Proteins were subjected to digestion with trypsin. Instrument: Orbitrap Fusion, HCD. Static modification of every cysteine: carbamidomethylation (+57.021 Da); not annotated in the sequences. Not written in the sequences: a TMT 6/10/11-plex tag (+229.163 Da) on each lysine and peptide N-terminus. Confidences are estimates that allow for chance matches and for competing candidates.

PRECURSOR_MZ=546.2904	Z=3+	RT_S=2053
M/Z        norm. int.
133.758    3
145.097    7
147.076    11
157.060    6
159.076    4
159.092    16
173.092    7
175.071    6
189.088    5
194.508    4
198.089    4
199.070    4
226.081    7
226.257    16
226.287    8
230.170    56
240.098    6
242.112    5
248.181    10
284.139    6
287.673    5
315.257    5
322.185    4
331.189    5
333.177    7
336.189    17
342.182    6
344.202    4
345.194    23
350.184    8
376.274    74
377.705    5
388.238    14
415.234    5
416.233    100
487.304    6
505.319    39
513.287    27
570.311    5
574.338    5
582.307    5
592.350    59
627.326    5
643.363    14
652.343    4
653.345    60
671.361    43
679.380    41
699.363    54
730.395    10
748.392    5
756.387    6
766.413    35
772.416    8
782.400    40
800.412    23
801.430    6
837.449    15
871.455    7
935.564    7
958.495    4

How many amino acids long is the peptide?
The peptide has 11 residues.

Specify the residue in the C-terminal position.
K, that is, lysine.

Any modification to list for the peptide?
No modification to report.

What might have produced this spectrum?
DAPWTASSSEK [0.99]

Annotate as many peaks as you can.
- internal TA-CO, 145.097
- internal SS-CO, 147.076
- internal SS-H2O, 157.060
- internal AS, 159.076
- imm W, 159.092
- internal TA, 173.092
- internal SS, 175.071
- intact tag, 230.170
- internal PW, 284.139
- y3-H2O++, 287.673
- y4-H2O++, 331.189
- b1+, 345.194
- y1+, 376.274
- a2+, 388.238
- b2+, 416.233
- y2-H2O+, 487.304
- y2+, 505.319
- b3+, 513.287
- y3-H2O+, 574.338
- y3+, 592.350
- y4+, 679.380
- b4+, 699.363
- y5+, 766.413
- a5+, 772.416
- b5-H2O+, 782.400
- b5+, 800.412
- y6+, 837.449
- b6+, 871.455

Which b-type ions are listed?
b1, b2, b3, b4, b5 and b6.

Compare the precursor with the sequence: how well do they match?
A theoretical m/z of 546.2909 puts the error at -1.0 ppm.